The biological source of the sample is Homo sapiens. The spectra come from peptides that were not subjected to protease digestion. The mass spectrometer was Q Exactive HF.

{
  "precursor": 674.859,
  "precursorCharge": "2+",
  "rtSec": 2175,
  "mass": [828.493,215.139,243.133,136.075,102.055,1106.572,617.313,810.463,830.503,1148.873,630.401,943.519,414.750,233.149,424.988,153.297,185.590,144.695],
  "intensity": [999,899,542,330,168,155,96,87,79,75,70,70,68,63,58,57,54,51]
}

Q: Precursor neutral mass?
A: The value is 1347.703 Da, the product of (m/z − 1.00728) and 2.

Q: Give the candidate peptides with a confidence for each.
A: LEYDPTQRITL
Certainty: 99%

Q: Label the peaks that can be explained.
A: 102.055 imm E; 136.075 imm Y; 215.139 a2; 233.149 y2; 243.133 b2; 414.750 y7(2+); 828.493 y7; 943.519 y8

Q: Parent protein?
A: Dual specificity protein kinase CLK4 (CLK4, Q9HAZ1), residues 456 to 466.